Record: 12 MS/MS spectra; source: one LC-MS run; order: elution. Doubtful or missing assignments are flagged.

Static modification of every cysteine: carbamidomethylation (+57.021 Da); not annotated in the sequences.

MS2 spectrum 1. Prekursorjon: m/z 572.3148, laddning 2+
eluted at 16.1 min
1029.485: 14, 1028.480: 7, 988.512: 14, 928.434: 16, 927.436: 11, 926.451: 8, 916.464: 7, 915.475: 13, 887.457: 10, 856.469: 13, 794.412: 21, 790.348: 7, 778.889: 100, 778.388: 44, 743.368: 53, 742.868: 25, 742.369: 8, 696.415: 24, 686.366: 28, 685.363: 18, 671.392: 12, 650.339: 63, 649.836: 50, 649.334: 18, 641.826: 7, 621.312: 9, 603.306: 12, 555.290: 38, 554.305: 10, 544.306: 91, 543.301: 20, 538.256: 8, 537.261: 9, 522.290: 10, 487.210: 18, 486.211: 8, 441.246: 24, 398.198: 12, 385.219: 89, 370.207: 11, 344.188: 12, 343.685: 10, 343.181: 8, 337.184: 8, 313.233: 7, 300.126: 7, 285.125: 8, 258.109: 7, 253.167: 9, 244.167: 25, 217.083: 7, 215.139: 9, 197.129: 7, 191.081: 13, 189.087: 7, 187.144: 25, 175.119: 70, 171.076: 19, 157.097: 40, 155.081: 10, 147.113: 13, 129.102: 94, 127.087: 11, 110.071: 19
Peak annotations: 147.113 = y1, 244.167 = y2, 155.081 = b2, 649.334 = b7, 129.102 = y1-H2O, 127.087 = a2
Peptide matches:
- GPPPRSGGPPPK, probability 15%
- KQQQQQSLR, probability 10%
- another sequence or form, probability 75%
The evidence is split between these peptides.

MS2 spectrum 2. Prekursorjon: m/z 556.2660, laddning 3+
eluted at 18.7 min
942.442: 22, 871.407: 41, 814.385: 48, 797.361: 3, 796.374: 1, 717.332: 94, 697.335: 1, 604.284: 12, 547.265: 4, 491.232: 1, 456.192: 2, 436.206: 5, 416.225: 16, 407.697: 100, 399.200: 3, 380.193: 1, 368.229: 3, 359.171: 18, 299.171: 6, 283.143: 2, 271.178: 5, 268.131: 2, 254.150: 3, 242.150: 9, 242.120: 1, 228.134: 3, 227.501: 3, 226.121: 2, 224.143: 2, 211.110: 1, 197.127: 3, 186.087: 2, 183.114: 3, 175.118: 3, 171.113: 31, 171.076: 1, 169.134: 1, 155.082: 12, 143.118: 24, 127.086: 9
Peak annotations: nothing assigned
Peptide matches: not identified

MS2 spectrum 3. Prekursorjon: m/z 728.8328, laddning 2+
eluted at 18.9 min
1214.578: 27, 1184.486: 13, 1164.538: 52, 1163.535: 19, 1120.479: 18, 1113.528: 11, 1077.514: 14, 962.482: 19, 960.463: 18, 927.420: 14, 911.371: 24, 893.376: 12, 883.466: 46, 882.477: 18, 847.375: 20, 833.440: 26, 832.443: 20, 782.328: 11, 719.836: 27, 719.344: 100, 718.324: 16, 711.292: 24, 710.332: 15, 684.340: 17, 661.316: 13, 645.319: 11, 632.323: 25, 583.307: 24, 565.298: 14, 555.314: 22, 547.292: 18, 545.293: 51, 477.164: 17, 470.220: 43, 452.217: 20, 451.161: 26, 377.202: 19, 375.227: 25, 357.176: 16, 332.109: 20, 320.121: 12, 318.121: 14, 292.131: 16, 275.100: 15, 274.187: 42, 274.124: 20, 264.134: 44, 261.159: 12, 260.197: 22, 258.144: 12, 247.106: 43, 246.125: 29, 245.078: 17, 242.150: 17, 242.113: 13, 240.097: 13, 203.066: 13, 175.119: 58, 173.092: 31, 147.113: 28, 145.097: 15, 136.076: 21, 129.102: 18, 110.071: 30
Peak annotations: nothing assigned
Peptide matches: no peptide assigned
Several fragments fit a peptide of similar m/z: QYSDELSSPATEK [z=2] - 147.113 = y1, 292.131 = b2, 377.202 = y3, 545.293 = y5, 632.323 = y6, 832.443 = y8, 1163.535 = y11

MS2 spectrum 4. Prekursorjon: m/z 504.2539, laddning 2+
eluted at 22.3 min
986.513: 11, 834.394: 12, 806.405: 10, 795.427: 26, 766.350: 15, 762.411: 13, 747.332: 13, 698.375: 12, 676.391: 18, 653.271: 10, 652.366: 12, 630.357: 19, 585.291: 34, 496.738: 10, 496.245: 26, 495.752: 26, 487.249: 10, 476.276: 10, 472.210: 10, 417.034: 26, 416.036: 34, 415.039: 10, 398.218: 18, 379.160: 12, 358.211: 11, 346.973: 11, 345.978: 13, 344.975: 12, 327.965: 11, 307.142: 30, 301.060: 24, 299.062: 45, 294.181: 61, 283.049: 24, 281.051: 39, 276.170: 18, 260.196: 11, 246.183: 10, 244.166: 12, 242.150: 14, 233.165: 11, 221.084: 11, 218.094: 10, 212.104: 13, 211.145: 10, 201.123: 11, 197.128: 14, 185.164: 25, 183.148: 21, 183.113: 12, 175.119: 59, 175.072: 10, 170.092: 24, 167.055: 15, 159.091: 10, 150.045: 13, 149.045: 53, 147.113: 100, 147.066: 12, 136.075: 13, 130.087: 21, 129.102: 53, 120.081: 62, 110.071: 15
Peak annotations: 147.113 = y1, 653.271 = y5, 766.350 = y6, 242.150 = b2, 129.102 = y1-H2O, 130.087 = y1-NH3
Peptide matches:
- LQISMCQK, probability 30%
- another sequence or form, probability 70%

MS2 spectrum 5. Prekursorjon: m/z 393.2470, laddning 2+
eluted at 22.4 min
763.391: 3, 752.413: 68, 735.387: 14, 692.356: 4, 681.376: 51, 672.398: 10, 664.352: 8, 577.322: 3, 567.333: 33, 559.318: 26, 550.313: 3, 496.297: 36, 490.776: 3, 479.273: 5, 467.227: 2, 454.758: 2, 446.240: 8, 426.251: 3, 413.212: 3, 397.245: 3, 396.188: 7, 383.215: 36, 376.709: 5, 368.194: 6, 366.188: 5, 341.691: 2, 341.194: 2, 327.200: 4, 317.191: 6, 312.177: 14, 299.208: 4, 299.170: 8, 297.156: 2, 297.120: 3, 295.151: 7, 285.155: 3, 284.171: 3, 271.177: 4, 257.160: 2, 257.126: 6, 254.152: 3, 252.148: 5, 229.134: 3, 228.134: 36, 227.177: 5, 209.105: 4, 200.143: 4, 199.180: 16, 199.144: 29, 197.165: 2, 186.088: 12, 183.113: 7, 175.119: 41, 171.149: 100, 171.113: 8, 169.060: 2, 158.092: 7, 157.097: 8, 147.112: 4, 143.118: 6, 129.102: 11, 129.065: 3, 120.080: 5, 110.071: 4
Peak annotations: 175.119 = y1, 317.191 = y3, 446.240 = y4, 559.318 = y5, 672.398 = y6, 227.177 = b2, 158.092 = y1-NH3, 229.134 = y2-NH3, 199.180 = a2
Peptide matches:
- ILLEAAR, probability 70%
- another sequence or form, probability 30%
Another precursor seems to contribute: VVAGVANALAHR [z=3] - 199.144 = b2, 312.177 = y2, 327.200 = b4, 383.215 = y3, 496.297 = y4, 567.333 = y5, 681.376 = y6, 752.413 = y7

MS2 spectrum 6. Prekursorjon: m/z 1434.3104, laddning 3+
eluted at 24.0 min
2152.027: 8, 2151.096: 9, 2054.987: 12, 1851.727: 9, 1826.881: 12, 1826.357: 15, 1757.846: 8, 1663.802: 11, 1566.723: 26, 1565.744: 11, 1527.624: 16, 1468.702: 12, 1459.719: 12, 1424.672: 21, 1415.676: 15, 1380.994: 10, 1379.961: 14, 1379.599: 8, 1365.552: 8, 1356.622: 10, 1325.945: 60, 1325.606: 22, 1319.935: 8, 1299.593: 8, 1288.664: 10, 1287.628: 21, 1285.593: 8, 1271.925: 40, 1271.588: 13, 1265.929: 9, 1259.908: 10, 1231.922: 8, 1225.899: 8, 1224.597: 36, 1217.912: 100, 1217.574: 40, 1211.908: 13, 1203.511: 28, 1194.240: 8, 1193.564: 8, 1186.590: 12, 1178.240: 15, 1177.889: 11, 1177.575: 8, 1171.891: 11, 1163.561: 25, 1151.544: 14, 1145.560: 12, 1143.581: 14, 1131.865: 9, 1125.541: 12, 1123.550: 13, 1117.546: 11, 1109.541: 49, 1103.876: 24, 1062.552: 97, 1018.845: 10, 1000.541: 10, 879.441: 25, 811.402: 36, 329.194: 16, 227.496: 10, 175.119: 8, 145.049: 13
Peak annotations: nothing assigned
Peptide matches: not identified

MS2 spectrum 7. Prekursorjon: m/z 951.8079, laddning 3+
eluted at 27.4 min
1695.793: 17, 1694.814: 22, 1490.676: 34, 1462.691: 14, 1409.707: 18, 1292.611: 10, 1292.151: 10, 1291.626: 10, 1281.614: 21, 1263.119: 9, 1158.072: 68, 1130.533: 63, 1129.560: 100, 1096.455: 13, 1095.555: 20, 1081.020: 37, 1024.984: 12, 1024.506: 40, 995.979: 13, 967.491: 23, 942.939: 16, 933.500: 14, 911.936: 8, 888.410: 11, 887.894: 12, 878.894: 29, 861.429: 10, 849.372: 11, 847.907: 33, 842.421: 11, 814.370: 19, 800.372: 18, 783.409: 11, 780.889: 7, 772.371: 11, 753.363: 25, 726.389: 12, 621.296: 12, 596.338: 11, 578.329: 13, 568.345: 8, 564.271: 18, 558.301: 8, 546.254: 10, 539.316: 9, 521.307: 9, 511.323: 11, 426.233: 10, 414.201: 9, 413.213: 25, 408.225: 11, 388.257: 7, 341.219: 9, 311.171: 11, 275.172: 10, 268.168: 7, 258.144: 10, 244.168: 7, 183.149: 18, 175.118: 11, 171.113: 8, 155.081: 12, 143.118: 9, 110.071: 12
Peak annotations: nothing assigned
Peptide matches: no reliable match

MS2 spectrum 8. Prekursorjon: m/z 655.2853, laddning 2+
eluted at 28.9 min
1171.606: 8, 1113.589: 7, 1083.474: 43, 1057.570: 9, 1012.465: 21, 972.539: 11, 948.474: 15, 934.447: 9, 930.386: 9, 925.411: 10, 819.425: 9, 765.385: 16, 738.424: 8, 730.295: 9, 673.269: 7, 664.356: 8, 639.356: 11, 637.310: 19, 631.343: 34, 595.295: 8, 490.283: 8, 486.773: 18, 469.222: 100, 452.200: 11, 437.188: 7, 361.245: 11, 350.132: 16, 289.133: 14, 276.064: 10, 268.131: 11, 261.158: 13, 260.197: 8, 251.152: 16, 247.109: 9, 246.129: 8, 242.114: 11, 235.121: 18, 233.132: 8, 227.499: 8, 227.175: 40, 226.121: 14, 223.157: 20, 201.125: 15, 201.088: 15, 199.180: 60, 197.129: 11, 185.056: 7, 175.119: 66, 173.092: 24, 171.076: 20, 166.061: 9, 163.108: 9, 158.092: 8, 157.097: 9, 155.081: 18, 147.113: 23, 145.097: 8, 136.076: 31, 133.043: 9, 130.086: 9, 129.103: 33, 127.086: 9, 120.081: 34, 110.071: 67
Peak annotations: nothing assigned
Peptide matches: no confident match

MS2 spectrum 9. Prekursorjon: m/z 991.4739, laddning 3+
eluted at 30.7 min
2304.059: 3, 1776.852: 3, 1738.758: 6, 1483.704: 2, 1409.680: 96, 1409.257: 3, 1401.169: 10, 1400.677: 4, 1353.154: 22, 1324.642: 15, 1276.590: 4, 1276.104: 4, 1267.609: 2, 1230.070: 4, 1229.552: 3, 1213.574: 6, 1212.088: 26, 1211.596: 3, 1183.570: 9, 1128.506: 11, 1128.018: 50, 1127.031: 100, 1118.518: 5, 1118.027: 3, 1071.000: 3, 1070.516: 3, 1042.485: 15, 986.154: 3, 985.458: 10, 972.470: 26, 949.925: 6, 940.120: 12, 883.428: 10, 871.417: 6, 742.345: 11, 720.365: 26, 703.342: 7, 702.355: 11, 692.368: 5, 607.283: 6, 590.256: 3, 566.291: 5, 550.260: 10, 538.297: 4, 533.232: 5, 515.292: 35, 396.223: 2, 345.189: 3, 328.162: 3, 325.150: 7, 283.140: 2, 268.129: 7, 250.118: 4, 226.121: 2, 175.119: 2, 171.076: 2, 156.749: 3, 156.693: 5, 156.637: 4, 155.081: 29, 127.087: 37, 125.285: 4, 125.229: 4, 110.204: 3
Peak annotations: nothing assigned
Peptide matches: no reliable match

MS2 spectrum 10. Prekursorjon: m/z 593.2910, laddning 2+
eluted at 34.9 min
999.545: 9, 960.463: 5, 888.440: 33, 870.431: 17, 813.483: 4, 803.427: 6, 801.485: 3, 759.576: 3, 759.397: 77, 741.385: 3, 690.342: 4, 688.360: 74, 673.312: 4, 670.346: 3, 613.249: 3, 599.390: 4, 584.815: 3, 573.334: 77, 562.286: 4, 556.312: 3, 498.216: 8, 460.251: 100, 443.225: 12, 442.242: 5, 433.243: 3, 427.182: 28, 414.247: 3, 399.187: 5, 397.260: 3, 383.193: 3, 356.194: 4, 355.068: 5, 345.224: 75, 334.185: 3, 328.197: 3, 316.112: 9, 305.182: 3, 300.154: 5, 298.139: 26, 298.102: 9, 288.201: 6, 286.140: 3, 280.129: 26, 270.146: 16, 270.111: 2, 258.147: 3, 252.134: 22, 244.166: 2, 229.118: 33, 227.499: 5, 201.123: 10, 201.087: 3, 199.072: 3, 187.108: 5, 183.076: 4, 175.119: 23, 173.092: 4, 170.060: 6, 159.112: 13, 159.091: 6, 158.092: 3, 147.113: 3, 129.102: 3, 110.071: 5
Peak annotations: nothing assigned
Peptide matches: no confident match

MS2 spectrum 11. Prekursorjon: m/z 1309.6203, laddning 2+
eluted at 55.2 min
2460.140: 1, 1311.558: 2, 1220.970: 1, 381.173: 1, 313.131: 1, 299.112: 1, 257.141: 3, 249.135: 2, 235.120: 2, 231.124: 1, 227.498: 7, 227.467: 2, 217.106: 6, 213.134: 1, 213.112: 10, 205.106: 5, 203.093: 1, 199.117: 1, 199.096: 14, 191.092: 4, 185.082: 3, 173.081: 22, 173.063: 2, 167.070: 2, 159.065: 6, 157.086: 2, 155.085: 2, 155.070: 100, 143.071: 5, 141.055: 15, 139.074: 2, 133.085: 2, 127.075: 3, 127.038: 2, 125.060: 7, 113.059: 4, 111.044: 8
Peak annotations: nothing assigned
Peptide matches: unassigned

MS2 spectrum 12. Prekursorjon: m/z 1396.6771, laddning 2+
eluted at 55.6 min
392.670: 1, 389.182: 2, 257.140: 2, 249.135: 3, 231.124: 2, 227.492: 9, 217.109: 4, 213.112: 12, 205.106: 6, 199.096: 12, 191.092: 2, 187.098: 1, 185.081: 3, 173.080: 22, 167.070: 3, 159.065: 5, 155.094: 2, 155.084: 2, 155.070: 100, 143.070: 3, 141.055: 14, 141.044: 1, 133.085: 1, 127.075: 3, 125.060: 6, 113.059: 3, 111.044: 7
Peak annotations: nothing assigned
Peptide matches: unknown

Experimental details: The sample was sourced from Bos taurus. The study follows how the rumen epithelium of dairy calves changes in protein make-up from birth to after weaning. Male Holstein calves were sampled at day 0, 30, 60 and 90 of age, five per age. Their rumen epithelium was profiled by label-free shotgun proteomics. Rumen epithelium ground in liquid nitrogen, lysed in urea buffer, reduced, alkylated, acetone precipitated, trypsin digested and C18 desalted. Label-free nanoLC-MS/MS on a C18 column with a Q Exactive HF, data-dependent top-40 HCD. Experimental condition: strain: Holstein; material: rumen epithelium. Peptides were generated by digestion with trypsin. Instrument and fragmentation method: Q Exactive HF, HCD.